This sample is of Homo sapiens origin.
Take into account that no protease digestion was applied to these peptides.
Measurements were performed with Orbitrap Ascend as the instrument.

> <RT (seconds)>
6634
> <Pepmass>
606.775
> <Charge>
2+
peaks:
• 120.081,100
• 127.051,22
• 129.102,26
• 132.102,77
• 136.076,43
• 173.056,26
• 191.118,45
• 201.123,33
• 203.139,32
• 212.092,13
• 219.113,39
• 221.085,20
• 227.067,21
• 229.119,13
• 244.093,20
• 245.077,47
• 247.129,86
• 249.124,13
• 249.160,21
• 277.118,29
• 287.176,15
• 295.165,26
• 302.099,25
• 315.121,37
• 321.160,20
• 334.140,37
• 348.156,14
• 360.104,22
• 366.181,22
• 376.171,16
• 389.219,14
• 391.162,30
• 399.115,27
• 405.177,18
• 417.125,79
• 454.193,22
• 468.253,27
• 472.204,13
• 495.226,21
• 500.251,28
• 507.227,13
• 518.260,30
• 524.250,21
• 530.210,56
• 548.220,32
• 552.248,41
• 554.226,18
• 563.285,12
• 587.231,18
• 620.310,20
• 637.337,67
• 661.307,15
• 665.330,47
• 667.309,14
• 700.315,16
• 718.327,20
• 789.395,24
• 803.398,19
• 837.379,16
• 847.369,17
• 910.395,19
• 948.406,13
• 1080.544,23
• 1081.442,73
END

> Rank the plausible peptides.
FAFEGIGDEDL (almost certain, 99%)

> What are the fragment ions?
imm. F (120.081); y1 (132.102); internal-GD (173.056); a2 (191.118); b2 (219.113); internal-DE-H2O (227.067); y2-H2O (229.119); internal-DE (245.077); y2 (247.129); internal-FE-CO (249.124); internal-FE (277.118); internal-GDE (302.099); internal-FEG (334.140); internal-AFE (348.156); internal-DED (360.104); b3 (366.181); y3 (376.171); internal-AFEG (405.177); internal-GDED (417.125); b4 (495.226); a5 (524.250); y5-H2O (530.210); y5 (548.220); b5 (552.248); a6 (637.337); y6 (661.307); b6 (665.330); y7-H2O (700.315); y7 (718.327); b8 (837.379); y8 (847.369); b9-H2O (948.406); b10 (1081.442)

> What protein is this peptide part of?
Sorting nexin-17 (SNX17, Q15036), residues 460 to 470.

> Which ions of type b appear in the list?
b2, b3, b4, b5, b6, b8 and b10.

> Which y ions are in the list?
y1, y2, y3, y5, y6, y7 and y8.